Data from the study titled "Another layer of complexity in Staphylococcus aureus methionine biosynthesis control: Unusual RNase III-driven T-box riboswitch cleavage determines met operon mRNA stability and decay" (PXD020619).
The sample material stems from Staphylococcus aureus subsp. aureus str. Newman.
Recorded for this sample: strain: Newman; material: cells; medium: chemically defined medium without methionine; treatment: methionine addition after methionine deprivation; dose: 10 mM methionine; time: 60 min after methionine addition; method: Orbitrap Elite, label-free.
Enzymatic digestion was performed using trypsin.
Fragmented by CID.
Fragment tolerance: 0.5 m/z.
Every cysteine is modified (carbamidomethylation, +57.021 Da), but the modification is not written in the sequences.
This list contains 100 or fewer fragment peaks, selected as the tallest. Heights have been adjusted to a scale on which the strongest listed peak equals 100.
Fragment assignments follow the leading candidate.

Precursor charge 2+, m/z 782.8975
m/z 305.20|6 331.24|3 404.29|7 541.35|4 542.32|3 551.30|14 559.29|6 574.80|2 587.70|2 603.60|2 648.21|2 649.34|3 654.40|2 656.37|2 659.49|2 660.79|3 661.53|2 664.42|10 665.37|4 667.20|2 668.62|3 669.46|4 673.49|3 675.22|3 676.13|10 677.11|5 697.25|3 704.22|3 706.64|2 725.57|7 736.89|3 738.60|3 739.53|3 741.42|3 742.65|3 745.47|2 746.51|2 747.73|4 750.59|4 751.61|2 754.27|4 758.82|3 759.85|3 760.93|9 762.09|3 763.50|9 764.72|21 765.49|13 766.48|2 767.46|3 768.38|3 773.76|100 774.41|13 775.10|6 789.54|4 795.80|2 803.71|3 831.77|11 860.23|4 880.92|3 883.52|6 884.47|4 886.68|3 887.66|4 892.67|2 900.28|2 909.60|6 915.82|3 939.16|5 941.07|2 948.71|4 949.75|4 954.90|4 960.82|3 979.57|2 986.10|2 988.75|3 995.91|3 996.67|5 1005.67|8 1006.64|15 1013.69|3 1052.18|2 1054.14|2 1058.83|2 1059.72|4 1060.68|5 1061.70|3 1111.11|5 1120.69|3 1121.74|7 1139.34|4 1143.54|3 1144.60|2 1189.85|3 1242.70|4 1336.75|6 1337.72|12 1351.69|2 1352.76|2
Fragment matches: y3 at 305.20; y4 at 404.29; y5 at 551.30; y6 at 664.42; y7 at 763.50; y10 at 1006.64; y13 at 1337.72; b5 at 559.29; y7-H2O at 745.47; y7-NH3 at 746.51; b5-H2O at 541.35; b7-NH3 at 656.37; b11-H2O at 1143.54; b12-H2O at 1242.70; parent-H2O(2+) at 773.76; y6 13C at 665.37
Shortlist:
1) QVSEDGGQ[+0.9840]VLFVGTK, 0.95
PTMs: deamidation on Q8
Theoretical neutral mass: 1563.7781 Da
Bonds covered: 7 of 14
From protein: Small ribosomal subunit protein uS2 (rpsB, A6QGF6)
Protein positions: 59-73
Species: Staphylococcus aureus
Observed mass: 1563.780 Da
Order taken from the database: Q1-V2, S3-D5, G6-Q8, G13-K15